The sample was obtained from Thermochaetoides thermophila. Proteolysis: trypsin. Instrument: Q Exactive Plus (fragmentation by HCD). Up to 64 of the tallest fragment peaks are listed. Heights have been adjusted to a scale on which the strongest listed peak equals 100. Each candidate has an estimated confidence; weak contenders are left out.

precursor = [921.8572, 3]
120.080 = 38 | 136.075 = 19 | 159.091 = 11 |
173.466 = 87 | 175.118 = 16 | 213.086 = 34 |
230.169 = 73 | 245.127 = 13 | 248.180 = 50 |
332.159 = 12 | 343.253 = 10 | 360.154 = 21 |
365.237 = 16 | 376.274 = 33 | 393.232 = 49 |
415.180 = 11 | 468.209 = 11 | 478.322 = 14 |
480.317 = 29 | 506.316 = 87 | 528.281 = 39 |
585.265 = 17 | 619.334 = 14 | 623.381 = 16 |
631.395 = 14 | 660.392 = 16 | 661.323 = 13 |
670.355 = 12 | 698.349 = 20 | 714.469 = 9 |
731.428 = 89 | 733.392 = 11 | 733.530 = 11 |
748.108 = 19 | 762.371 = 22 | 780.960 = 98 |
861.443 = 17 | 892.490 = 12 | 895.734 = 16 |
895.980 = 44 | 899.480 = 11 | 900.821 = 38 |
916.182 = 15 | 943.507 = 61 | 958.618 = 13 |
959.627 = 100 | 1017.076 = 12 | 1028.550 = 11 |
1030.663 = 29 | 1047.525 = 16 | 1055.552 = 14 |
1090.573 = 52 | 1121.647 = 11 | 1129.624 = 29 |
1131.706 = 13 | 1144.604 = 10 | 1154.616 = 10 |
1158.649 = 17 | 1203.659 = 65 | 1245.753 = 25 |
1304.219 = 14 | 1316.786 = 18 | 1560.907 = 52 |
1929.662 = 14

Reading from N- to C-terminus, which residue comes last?
K = lysine.

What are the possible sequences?
[+229.1629]-YLPGAPDFIPFANTAPEK[+229.1629]K[+229.1629]
Confidence in the match: high, 99%

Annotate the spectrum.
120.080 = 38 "imm(F)" | 136.075 = 19 "imm(Y)" | 159.091 = 11 "none" |
173.466 = 87 "none" | 175.118 = 16 "none" | 213.086 = 34 "int. PD" |
230.169 = 73 "cleaved tag" | 245.127 = 13 "int. PF" | 248.180 = 50 "none" |
332.159 = 12 "none" | 343.253 = 10 "none" | 360.154 = 21 "int. PDF" |
365.237 = 16 "a1" | 376.274 = 33 "y1" | 393.232 = 49 "b1" |
415.180 = 11 "none" | 468.209 = 11 "none" | 478.322 = 14 "a2" |
480.317 = 29 "y4^2" | 506.316 = 87 "b2" | 528.281 = 39 "none" |
585.265 = 17 "int. PGAPDF" | 619.334 = 14 "none" | 623.381 = 16 "y7^2" |
631.395 = 14 "none" | 660.392 = 16 "b4" | 661.323 = 13 "none" |
670.355 = 12 "none" | 698.349 = 20 "none" | 714.469 = 9 "none" |
731.428 = 89 "b5" | 733.392 = 11 "none" | 733.530 = 11 "y2" |
748.108 = 19 "none" | 762.371 = 22 "none" | 780.960 = 98 "y10^2" |
861.443 = 17 "none" | 892.490 = 12 "none" | 895.734 = 16 "none" |
895.980 = 44 "none" | 899.480 = 11 "none" | 900.821 = 38 "none" |
916.182 = 15 "parent-NH3^3" | 943.507 = 61 "b7" | 958.618 = 13 "none" |
959.627 = 100 "y4" | 1017.076 = 12 "y14^2" | 1028.550 = 11 "none" |
1030.663 = 29 "y5" | 1047.525 = 16 "none" | 1055.552 = 14 "none" |
1090.573 = 52 "b8" | 1121.647 = 11 "none" | 1129.624 = 29 "y17^2" |
1131.706 = 13 "y6" | 1144.604 = 10 "none" | 1154.616 = 10 "none" |
1158.649 = 17 "none" | 1203.659 = 65 "b9" | 1245.753 = 25 "y7" |
1304.219 = 14 "none" | 1316.786 = 18 "y8" | 1560.907 = 52 "y10" |
1929.662 = 14 "none"

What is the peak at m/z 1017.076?
The m/z 1017.076 peak is y14^2, meaning the last 14 residues (PDFIPFANTAPEKK), charge 2+.

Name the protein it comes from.
serine--tRNA ligase (CTHT_0028030, G0S7G2, Chaetomium thermophilum), residues 414 to 432.

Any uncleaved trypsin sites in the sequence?
1, located after K18.